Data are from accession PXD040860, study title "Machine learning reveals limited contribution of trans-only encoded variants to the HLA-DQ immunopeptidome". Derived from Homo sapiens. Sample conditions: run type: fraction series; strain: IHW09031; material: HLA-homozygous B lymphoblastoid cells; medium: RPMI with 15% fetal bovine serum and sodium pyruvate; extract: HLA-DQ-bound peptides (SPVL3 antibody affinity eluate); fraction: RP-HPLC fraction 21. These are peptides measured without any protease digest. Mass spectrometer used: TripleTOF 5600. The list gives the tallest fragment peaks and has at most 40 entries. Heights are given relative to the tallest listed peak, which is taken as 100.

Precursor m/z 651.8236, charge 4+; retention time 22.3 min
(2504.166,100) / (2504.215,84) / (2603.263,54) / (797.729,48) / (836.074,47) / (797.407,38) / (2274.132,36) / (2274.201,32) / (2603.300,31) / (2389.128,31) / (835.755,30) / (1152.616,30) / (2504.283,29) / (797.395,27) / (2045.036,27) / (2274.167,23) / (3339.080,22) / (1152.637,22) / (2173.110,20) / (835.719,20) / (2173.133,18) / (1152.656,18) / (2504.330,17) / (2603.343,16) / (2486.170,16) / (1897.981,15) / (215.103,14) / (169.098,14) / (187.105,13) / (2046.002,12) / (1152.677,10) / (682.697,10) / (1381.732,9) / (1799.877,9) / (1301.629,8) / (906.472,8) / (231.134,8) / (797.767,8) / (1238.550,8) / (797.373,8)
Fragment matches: [(187.105, "y_2 +AP"), (1152.637, "y_11"), (1381.732, "y_13 +ND"), (1799.877, "y_16 +RFD"), (2046.002, "y_18 +FV"), (682.697, "y_18³⁺"), (797.395, "y_21³⁺ +DTQ"), (835.719, "y_22³⁺ +D"), (215.103, "b_2 +VD"), (169.098, "y_2-H2O"), (906.472, "y_8-NH3"), (797.729, "y_21³⁺+i")]
Candidates, best first:
1. VDDTQFVRFDNDAASPRMVPRAP - 0.90
Modified residues: none
Elemental formula: C112H174N34O36S
Calculated monoisotopic mass: 2603.2551 Da
Error: +3.9 ppm
Matched intensity: 21%
Cleavages seen: 7 of 22
Residues whose order the peaks leave open: D3-Q5, F6-V7, R8-D10, N11-D12, A13-R21, A22-P23